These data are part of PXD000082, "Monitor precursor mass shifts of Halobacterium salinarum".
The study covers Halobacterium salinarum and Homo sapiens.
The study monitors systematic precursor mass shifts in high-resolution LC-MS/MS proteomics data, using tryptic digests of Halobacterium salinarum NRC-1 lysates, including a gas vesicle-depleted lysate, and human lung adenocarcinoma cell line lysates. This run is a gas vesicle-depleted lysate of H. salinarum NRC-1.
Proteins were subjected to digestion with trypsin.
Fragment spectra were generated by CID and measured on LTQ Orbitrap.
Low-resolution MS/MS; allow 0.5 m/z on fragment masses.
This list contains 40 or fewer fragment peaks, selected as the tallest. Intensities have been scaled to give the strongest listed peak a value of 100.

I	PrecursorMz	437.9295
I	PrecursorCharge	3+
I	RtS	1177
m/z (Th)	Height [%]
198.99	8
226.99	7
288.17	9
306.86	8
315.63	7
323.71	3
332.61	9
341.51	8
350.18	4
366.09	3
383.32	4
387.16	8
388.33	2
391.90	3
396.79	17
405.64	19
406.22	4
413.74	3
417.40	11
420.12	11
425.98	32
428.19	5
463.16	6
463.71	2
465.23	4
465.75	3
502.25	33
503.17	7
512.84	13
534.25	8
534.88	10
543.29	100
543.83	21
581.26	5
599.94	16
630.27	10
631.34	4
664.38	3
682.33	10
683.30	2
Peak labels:
543.29  y(9)++
502.25  y(4)
405.64  b(7)++
396.79  b(7)-H2O++
599.94  y(10)++
512.84  b(9)++
630.27  y(5)
682.33  b(6)
288.17  y(2)
332.61  b(6)-H2O++
387.16  y(3)
341.51  b(6)++
503.17  y(4) 13C
315.63  y(5)++
581.26  b(5)
465.23  y(8)++
383.32  b(3)
631.34  y(5) 13C
664.38  b(6)-H2O
683.30  b(6) 13C
388.33  y(3) 13C
Sequences that fit: {"LIRPTTQDVLR": 0.99}
Formula: C57H102N18O17; Backbone bonds with an ion: 8 of 10; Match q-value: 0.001; Protein: Stomatin family protein (VNG_6208C, A0A510NAX6)